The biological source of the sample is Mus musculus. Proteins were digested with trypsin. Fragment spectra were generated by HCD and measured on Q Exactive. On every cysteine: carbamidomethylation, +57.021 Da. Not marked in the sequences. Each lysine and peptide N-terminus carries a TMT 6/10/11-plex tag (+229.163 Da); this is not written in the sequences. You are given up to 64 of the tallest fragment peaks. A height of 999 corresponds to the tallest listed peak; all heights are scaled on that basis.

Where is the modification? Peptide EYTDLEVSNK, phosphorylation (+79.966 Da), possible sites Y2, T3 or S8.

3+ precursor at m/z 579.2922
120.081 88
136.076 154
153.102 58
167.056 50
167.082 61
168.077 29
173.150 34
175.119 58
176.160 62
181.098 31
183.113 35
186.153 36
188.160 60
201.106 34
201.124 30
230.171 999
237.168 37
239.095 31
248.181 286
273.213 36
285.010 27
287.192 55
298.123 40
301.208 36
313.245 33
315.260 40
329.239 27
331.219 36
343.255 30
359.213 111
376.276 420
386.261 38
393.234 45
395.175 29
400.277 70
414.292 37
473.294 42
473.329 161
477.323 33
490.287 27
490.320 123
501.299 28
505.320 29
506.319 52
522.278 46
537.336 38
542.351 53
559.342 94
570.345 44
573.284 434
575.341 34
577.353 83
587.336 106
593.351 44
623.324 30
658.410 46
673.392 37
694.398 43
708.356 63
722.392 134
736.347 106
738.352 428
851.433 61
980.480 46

The answer is S8, corresponding to EYTDLEVS[+79.9663]NK. Compatible with b4 at 738.352, b5 at 851.433 and b6 at 980.480: S8. Not compatible: T3. Looking at b2 at 522.278, b4 at 738.352 and b5 at 851.433, the match is with S8, not with Y2.

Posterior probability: 0.99
Ions assigned: {"230.17": "cleaved tag", "573.28": "p-H2O(3+)", "738.35": "b4", "376.28": "y1", "136.08": "Imm-Y", "490.32": "y2", "359.21": "b1", "559.34": "y3-H3PO4", "851.43": "b5", "522.28": "b2", "980.48": "b6", "658.41": "y4-H3PO4", "473.29": "y2-NH3", "331.22": "a1", "623.32": "b3"}